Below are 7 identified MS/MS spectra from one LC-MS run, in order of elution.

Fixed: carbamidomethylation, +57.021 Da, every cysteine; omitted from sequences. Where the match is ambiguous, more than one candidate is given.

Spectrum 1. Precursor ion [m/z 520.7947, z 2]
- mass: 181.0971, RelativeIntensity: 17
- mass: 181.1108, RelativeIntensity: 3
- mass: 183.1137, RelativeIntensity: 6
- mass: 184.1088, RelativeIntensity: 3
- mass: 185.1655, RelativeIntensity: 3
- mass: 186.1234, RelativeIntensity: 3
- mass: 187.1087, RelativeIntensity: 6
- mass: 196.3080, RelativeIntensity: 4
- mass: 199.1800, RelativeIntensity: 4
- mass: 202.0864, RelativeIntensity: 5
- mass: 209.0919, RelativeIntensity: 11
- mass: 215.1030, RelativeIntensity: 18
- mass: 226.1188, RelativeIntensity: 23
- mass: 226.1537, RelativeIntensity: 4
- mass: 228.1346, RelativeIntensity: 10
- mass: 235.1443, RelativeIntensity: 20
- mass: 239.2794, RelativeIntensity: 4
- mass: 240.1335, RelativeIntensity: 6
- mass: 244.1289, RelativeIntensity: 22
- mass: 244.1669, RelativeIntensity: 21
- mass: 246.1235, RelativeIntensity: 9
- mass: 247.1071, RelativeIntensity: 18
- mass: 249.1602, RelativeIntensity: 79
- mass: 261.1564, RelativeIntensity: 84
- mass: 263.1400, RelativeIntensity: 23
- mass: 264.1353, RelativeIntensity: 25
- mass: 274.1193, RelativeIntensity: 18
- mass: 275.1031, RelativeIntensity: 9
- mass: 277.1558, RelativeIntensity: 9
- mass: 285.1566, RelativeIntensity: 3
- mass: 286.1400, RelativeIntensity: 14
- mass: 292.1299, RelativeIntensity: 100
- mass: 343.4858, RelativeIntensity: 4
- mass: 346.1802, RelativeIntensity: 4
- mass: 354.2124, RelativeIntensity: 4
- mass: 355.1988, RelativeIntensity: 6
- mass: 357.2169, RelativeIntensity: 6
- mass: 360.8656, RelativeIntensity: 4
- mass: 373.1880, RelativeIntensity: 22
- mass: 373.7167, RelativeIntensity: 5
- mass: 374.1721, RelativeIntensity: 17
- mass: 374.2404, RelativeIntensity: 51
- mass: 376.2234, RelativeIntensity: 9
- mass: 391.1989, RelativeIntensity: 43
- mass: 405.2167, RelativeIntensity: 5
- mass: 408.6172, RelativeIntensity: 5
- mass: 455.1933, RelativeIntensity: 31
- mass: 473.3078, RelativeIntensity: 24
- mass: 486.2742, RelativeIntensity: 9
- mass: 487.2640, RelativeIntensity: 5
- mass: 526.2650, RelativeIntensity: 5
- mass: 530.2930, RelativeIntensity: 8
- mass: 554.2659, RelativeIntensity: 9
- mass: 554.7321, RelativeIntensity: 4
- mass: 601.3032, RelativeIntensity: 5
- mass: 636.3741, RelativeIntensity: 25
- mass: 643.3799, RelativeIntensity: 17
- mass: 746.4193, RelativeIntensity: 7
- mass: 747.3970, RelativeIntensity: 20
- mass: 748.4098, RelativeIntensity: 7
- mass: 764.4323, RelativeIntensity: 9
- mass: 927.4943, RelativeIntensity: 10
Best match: IYQYVINK - 0.99
Fragment matches: {"244.1289": "y(2)-NH3", "249.1602": "a(2)", "261.1564": "y(2)", "277.1558": "b(2)", "357.2169": "y(3)-NH3", "374.2404": "y(3)", "376.2234": "internal YVI", "391.1989": "internal QYV", "405.2167": "b(3)", "455.1933": "internal YQY", "473.3078": "y(4)", "554.2659": "internal YQYV", "636.3741": "y(5)", "764.4323": "y(6)", "927.4943": "y(7)"}

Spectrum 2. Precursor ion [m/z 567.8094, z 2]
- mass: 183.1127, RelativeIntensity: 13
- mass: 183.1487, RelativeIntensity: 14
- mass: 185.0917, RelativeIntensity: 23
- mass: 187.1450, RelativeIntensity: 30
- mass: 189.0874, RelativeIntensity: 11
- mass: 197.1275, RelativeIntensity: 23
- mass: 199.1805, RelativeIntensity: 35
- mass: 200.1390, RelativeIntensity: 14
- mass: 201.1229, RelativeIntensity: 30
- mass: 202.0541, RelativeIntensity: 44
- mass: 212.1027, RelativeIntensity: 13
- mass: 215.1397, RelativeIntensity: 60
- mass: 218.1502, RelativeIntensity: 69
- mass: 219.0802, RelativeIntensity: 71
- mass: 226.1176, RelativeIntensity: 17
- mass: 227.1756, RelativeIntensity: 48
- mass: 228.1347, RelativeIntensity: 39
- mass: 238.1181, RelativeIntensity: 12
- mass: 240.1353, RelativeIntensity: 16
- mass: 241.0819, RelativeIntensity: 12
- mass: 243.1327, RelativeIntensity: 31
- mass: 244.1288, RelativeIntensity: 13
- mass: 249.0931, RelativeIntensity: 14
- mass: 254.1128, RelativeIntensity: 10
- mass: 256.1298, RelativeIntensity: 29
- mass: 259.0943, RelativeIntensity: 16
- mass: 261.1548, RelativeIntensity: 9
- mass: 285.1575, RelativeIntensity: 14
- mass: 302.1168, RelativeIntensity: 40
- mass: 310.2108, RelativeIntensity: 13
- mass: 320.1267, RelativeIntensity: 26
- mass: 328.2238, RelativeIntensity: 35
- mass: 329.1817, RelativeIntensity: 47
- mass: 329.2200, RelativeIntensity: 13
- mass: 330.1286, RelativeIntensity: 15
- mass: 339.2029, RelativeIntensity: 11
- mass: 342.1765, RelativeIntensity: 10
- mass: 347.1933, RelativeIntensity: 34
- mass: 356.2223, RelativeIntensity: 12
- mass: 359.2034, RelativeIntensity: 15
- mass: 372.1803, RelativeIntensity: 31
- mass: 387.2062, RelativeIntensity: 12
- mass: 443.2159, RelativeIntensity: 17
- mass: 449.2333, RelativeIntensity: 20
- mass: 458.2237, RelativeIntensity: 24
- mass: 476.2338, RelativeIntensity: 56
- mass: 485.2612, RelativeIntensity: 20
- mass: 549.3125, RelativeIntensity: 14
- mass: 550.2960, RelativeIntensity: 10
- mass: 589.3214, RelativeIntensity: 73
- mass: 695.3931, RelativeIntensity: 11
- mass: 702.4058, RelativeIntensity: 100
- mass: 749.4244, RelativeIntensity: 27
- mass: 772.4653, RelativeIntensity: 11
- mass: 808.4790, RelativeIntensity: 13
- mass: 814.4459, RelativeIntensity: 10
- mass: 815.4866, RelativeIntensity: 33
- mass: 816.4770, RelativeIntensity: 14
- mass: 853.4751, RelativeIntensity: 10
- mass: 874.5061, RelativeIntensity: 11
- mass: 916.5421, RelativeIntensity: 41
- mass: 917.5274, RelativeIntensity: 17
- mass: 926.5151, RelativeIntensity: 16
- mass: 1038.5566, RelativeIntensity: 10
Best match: AM[Oxidation]TILLEEAK - 0.99
Fragment matches: {"187.1450": "internal TI-CO", "197.1275": "internal TI-H2O", "199.1805": "internal IL-CO", "200.1390": "y(2)-H2O", "201.1229": "y(2)-NH3", "215.1397": "internal TI", "218.1502": "y(2)", "219.0802": "b(2)", "227.1756": "internal IL", "241.0819": "internal EE-H2O", "243.1327": "internal LE", "249.0931": "internal M[Oxidation]T", "256.1298": "b(3)-CH4SO", "259.0943": "internal EE", "302.1168": "b(3)-H2O", "310.2108": "internal TIL-H2O", "320.1267": "b(3)", "328.2238": "internal TIL", "329.1817": "y(3)-H2O", "330.1286": "internal EEA", "347.1933": "y(3)", "372.1803": "internal LEE", "443.2159": "internal LEEA", "458.2237": "y(4)-H2O", "476.2338": "y(4)", "485.2612": "internal LLEE", "589.3214": "y(5)", "702.4058": "y(6)", "815.4866": "y(7)", "916.5421": "y(8)"}

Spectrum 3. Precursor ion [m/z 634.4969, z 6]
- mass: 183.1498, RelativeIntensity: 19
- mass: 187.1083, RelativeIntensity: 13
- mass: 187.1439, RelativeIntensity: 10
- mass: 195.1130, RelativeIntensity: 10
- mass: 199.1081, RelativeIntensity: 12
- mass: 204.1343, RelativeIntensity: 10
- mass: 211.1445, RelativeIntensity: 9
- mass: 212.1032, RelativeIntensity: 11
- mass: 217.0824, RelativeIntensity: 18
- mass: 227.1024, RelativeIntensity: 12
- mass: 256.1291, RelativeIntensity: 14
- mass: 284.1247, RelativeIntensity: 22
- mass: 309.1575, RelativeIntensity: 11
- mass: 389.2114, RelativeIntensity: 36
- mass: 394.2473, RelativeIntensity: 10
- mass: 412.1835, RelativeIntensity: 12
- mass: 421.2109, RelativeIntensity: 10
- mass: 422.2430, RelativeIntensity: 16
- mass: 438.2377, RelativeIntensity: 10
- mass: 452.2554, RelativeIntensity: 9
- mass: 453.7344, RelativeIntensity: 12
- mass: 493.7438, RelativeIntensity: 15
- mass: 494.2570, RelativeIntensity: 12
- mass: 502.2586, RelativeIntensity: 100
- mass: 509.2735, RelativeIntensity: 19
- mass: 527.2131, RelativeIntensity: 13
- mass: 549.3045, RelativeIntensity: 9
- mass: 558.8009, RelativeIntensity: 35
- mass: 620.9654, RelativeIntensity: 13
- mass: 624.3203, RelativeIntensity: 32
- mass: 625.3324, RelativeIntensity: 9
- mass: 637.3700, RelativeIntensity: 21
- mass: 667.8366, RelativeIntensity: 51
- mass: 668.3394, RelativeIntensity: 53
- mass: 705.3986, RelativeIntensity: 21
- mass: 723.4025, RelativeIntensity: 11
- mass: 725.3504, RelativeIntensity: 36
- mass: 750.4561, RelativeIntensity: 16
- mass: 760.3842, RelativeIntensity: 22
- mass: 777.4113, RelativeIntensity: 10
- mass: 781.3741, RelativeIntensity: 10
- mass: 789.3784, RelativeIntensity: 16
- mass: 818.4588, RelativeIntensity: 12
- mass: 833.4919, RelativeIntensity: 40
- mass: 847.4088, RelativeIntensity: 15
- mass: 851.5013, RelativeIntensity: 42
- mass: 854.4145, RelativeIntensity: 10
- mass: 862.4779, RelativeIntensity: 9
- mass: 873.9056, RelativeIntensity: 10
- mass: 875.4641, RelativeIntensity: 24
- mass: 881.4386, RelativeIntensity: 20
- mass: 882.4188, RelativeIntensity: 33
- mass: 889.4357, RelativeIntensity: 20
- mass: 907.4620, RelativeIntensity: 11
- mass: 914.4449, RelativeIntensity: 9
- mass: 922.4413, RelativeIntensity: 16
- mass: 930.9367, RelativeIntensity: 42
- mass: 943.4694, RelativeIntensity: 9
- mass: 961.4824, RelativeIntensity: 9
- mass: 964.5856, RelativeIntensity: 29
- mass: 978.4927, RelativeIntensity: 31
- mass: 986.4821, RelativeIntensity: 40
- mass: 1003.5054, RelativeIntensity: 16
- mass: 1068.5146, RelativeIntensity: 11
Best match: KPPNLSITIPPPEKETQAPGEQDSMLPEGFQNRR - 0.90
Fragment matches: {"183.1498": "internal IP-CO", "195.1130": "internal PP", "199.1081": "internal PE-CO", "211.1445": "internal IP", "212.1032": "internal PN", "227.1024": "internal PE", "284.1247": "internal PGE", "309.1575": "internal PPN", "389.2114": "y(6)^2", "412.1835": "internal PGEQ", "421.2109": "internal PPPE", "422.2430": "internal PPNL", "452.2554": "internal PPEK", "453.7344": "y(7)^2", "493.7438": "y(8)-NH3^2", "502.2586": "y(8)^2", "509.2735": "internal PPNLS", "527.2131": "internal PGEQD", "549.3045": "internal PPPEK", "558.8009": "y(9)^2", "620.9654": "y(16)^3", "624.3203": "y(10)^2", "637.3700": "b(6)", "667.8366": "y(11)^2", "668.3394": "y(11)^2 iso1", "725.3504": "y(12)^2", "750.4561": "b(7)", "760.3842": "y(6)-NH3", "777.4113": "y(6)", "789.3784": "y(13)^2", "833.4919": "b(8)-H2O", "851.5013": "b(8)", "873.9056": "y(15)-NH3^2", "882.4188": "y(15)^2", "889.4357": "y(7)-NH3", "914.4449": "y(24)^3", "930.9367": "y(16)^2", "964.5856": "b(9)", "986.4821": "y(8)-NH3", "1003.5054": "y(8)"}

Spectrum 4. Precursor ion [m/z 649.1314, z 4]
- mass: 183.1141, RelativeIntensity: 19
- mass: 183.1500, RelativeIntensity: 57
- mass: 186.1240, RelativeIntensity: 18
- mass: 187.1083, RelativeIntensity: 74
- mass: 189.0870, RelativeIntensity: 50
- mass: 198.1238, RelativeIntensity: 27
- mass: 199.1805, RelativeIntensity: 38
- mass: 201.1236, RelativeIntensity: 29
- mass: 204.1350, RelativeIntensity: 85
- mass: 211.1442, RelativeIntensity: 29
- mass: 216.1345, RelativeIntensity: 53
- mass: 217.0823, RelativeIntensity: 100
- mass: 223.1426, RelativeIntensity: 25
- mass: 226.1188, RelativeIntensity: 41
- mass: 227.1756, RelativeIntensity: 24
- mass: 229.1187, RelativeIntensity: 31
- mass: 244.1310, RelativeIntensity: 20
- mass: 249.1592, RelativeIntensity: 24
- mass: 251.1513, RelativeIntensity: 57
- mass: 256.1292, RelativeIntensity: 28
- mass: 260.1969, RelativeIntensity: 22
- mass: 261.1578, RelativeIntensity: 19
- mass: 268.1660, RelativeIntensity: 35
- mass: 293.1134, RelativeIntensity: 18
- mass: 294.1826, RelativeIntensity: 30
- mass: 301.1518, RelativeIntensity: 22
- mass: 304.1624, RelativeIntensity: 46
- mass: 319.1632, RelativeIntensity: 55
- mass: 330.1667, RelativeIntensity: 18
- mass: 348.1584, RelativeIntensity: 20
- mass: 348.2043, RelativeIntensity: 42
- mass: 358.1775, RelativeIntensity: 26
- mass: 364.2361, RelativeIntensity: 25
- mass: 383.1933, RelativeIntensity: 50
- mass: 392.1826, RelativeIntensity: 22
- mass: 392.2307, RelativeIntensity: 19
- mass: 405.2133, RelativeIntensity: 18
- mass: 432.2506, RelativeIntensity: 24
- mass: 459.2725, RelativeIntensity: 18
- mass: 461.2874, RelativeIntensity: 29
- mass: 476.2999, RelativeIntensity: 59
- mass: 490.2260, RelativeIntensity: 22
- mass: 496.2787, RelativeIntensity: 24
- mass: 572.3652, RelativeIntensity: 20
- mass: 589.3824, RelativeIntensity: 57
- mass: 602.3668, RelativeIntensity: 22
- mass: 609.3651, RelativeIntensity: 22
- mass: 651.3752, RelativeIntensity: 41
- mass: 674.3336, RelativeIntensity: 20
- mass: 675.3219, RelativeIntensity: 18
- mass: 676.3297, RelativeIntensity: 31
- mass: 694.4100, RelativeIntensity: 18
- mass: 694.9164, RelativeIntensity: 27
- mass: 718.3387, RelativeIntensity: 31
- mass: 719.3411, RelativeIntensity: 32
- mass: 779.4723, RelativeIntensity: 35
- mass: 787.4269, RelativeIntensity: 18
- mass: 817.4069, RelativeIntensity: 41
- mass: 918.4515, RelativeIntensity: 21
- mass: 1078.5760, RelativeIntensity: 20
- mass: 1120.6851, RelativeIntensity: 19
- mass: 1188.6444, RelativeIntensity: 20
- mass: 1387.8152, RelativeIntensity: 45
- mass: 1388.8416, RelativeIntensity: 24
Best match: KPLHLISSSDKPGLDLLKVEYIK - 0.90
Fragment matches: {"260.1969": "y(2)", "459.2725": "b(4)-NH3", "476.2999": "b(4)", "572.3652": "b(5)-NH3", "589.3824": "b(5)", "651.3752": "y(5)", "694.4100": "y(12)^2", "694.9164": "y(12)^2 iso1", "779.4723": "y(6)", "1078.5760": "b(10)", "1387.8152": "y(12)"}

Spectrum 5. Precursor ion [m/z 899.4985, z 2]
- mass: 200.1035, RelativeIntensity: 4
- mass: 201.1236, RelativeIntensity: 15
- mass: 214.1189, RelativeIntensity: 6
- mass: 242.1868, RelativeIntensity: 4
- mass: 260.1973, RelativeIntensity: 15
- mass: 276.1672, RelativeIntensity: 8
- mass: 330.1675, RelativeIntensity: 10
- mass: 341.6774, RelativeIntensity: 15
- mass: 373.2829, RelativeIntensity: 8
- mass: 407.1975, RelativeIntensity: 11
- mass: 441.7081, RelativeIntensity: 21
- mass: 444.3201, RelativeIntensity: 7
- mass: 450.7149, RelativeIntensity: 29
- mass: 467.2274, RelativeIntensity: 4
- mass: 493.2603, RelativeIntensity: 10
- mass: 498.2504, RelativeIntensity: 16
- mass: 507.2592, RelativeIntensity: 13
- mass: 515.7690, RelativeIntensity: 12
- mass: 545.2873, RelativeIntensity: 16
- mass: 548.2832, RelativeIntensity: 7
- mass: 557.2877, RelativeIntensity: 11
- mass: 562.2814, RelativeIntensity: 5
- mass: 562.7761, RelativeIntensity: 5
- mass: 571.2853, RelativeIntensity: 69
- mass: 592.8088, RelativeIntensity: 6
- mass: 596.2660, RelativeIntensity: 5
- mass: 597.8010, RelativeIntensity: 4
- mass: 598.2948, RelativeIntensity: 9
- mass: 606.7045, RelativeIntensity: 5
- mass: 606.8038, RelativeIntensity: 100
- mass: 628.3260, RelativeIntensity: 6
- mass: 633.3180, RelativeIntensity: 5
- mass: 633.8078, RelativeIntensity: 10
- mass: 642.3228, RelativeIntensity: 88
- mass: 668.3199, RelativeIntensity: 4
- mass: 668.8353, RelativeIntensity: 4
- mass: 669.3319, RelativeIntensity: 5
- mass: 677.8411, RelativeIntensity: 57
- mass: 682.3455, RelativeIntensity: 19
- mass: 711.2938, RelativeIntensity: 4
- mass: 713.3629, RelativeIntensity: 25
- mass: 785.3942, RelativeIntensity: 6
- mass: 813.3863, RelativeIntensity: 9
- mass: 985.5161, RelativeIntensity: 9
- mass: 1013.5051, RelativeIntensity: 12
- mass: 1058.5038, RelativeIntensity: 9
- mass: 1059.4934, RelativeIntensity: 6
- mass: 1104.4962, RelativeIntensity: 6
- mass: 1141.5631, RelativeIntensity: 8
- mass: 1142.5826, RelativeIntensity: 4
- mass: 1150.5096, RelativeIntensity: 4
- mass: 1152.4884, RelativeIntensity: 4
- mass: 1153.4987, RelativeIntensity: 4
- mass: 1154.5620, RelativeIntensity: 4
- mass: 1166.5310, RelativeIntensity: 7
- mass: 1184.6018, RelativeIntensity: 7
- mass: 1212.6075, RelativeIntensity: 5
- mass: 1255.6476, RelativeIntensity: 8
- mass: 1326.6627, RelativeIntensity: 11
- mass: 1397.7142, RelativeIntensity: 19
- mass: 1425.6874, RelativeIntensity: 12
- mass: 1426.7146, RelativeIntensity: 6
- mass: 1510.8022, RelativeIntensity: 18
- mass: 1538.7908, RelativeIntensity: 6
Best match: RMSVAHMSLQAAAALLK - 0.99
Fragment matches: {"200.1035": "internal QA", "201.1236": "internal SL", "214.1189": "internal AAA", "242.1868": "y(2)-H2O", "260.1973": "y(2)", "373.2829": "y(3)", "441.7081": "b(8)-H2O^2", "444.3201": "y(4)", "450.7149": "b(8)^2", "498.2504": "b(9)-H2O^2", "507.2592": "b(9)^2", "545.2873": "b(5)", "562.2814": "b(10)-H2O^2", "562.7761": "b(10)-NH3^2", "571.2853": "b(10)^2", "597.8010": "b(11)-H2O^2", "598.2948": "b(11)-NH3^2", "606.8038": "b(11)^2", "633.3180": "b(12)-H2O^2", "633.8078": "b(12)-NH3^2", "642.3228": "b(12)^2", "668.8353": "b(13)-H2O^2", "669.3319": "b(13)-NH3^2", "677.8411": "b(13)^2", "682.3455": "b(6)", "713.3629": "b(14)^2", "785.3942": "a(7)", "813.3863": "b(7)", "985.5161": "a(9)", "1013.5051": "b(9)", "1141.5631": "b(10)", "1184.6018": "a(11)", "1212.6075": "b(11)", "1510.8022": "a(15)", "1538.7908": "b(15)"}

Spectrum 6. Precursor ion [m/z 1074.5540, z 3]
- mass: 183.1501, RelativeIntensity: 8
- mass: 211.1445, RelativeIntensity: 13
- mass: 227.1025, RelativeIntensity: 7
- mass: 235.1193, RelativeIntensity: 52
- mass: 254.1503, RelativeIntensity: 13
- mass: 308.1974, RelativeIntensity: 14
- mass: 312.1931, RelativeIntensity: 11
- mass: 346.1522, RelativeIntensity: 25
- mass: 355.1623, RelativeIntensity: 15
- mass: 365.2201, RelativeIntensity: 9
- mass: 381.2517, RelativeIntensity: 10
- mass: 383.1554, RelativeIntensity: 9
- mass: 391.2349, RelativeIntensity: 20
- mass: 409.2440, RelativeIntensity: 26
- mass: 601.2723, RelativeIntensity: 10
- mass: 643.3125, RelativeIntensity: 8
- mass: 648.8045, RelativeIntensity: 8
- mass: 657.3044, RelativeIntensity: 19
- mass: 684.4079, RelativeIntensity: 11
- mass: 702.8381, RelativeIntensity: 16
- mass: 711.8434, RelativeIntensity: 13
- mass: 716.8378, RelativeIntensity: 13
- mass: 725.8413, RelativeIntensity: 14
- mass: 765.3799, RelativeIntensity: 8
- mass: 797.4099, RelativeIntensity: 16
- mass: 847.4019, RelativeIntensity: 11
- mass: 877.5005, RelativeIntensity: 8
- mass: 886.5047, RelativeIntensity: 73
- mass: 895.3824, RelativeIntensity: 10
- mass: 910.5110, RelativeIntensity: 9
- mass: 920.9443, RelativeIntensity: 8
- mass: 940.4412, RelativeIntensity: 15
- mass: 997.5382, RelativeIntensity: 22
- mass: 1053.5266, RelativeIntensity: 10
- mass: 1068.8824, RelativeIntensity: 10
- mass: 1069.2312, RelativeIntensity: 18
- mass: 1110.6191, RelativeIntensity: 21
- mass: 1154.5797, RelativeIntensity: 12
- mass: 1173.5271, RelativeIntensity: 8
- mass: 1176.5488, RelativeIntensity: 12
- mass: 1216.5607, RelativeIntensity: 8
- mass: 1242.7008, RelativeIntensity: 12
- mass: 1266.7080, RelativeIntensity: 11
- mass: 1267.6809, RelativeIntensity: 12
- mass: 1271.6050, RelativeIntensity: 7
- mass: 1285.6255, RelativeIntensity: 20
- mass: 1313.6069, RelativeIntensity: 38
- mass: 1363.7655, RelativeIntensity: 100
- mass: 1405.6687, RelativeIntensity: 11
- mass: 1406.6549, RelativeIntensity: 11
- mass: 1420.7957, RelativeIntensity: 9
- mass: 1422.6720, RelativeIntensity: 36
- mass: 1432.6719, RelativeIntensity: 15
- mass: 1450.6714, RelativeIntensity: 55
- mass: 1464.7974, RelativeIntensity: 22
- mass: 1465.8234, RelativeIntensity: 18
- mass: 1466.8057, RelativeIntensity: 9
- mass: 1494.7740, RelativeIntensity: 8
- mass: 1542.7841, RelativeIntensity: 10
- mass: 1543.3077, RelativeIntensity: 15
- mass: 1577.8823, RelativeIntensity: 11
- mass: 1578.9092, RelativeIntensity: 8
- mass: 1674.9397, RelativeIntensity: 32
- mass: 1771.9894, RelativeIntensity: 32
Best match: HPEEM[Oxidation]DRPHAPHPPLTPGVLSLTSFTSVR - 0.90
Fragment matches: {"183.1501": "internal PL-CO", "211.1445": "internal PL", "227.1025": "internal PE", "235.1193": "b(2)", "254.1503": "internal PGV", "308.1974": "internal PPL", "312.1931": "internal PLT", "346.1522": "b(3)-H2O", "409.2440": "internal PPLT", "797.4099": "y(7)", "877.5005": "y(17)-H2O^2", "886.5047": "y(17)^2", "910.5110": "y(8)", "920.9443": "b(16)-H2O^2", "997.5382": "y(9)", "1068.8824": "prec-NH3^3", "1110.6191": "y(10)", "1266.7080": "y(12)", "1363.7655": "y(13)", "1422.6720": "b(26)-NH3^2", "1464.7974": "y(14)", "1542.7841": "y(28)^2", "1577.8823": "y(15)", "1674.9397": "y(16)", "1771.9894": "y(17)"}

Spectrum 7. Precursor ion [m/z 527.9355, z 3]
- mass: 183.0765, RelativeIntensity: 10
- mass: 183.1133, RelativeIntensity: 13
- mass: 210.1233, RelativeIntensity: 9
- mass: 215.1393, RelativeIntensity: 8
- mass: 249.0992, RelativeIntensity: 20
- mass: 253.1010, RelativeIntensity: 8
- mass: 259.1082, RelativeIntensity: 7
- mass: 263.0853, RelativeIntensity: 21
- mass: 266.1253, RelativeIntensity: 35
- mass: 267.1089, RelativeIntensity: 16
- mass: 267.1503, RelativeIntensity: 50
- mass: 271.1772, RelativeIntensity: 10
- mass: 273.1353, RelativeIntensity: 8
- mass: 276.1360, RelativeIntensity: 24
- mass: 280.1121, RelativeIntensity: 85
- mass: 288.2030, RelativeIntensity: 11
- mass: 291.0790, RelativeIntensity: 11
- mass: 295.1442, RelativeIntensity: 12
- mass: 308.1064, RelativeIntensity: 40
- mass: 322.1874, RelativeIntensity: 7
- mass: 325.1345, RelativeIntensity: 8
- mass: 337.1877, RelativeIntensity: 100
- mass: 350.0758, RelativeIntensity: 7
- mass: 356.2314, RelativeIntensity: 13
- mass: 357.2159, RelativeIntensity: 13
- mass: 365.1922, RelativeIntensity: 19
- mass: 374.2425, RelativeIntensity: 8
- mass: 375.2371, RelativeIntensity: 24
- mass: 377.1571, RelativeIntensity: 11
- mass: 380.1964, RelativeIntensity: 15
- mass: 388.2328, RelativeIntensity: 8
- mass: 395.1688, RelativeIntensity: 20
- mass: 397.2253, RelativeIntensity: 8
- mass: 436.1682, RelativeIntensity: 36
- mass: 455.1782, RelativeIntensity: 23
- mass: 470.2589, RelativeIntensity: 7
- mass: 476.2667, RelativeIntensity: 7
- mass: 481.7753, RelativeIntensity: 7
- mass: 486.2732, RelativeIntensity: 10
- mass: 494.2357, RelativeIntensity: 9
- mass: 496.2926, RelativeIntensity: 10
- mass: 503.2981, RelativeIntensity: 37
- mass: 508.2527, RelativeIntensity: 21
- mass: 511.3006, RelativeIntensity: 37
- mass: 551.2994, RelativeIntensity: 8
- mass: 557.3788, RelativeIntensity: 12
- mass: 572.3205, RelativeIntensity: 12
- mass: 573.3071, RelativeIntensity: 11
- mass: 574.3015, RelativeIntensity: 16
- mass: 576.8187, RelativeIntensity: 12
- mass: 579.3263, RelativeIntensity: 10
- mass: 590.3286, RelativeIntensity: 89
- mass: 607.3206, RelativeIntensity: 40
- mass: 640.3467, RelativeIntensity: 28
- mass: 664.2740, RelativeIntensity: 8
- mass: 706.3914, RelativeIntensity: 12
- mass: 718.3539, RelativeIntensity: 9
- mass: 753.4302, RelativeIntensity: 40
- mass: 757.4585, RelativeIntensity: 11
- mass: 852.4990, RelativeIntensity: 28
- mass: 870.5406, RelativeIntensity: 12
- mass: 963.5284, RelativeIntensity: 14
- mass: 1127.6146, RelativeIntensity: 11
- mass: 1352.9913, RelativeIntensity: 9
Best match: FFCFQVLEHQVK - 0.99
Fragment matches: {"267.1503": "a(2)", "295.1442": "b(2)", "356.2314": "y(3)-H2O", "357.2159": "y(3)-NH3", "374.2425": "y(3)", "377.1571": "internal EHQ-H2O", "380.1964": "internal LEH", "395.1688": "internal EHQ", "436.1682": "internal CFQ", "455.1782": "b(3)", "481.7753": "y(8)-H2O^2", "494.2357": "internal EHQV", "508.2527": "internal LEHQ", "511.3006": "y(4)", "640.3467": "y(5)", "718.3539": "b(11)^2", "753.4302": "y(6)", "852.4990": "y(7)", "963.5284": "y(8)-NH3", "1127.6146": "y(9)"}

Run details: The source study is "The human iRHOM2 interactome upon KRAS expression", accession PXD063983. Biological source: Homo sapiens. Anti-HA immunoprecipitation from DDM RIPA lysates; on-bead urea denaturation, TCEP/chloroacetamide, LysC/trypsin digest, HLB desalting; nanoLC C18 50 cm, 60 min gradient, Q Exactive DDA top10 HCD. The sample: material: cells (anti-HA immunoprecipitate); genotype: HA-iRhom2 wild type; treatment: KRAS G12V expression; medium: DMEM high glucose with 10% FBS; extract: anti-HA pull-down, on-bead tryptic digest. The proteins underwent trypsin digestion. Note that the data were acquired on Q Exactive with HCD fragmentation.